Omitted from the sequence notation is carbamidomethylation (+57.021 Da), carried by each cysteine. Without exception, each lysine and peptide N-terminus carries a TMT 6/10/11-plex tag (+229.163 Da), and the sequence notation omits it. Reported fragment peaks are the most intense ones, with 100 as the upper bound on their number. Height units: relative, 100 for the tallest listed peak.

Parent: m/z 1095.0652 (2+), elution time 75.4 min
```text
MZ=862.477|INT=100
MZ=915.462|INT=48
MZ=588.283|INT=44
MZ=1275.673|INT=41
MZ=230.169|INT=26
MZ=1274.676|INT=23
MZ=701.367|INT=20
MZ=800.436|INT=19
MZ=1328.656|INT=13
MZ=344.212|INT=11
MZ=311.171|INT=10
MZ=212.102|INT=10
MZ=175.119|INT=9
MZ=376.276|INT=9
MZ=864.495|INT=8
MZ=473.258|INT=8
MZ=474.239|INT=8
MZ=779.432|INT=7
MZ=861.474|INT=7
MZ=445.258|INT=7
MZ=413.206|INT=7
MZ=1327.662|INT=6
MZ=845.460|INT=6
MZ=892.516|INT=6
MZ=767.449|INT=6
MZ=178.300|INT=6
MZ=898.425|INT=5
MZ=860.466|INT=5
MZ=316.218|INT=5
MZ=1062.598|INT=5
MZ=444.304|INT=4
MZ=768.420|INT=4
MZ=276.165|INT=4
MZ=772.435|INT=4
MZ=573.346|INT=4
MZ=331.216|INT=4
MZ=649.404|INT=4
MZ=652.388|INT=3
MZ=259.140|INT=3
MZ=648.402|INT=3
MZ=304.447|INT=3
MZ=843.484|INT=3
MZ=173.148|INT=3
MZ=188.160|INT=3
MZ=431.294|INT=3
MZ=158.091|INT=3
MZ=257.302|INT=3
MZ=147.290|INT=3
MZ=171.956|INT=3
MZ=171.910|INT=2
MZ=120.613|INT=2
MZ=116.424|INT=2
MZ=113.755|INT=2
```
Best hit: NEDLVDPSLDPNVYITR (prob. 0.99)
PTMs: only the fixed ones
Chemical formula: C93[13C]4H154N23[15N]O33
Monoisotopic mass: 2188.1215 Da
Error: -2.6 ppm
Share of listed intensity explained: 66%
Cleavages seen: 9 of 16
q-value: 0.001
Observed mass: 2188.116 Da
Fragment matches: 862.477 is y7, 915.462 is b6, 588.283 is b3, 230.169 is cleaved tag, 1274.676 is y11, 701.367 is b4, 800.436 is b5, 344.212 is b1, 311.171 is internal-PNV, 212.102 is internal-PN, 175.119 is y1, 473.258 is b2, 445.258 is a2, 413.206 is internal-DPSL, 1327.662 is b10, 845.460 is y7-NH3, 316.218 is a1, 276.165 is y2, 259.140 is y2-NH3, 158.091 is y1-NH3

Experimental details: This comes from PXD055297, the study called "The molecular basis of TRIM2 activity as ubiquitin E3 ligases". Species listed for the study: Homo sapiens and Mus musculus. Sample details: method: TMT isobaric labelling, high pH reversed-phase fractionation, nanoLC-MS/MS DDA; fraction: fraction 7. The digestion used trypsin. Precursors were fragmented using HCD.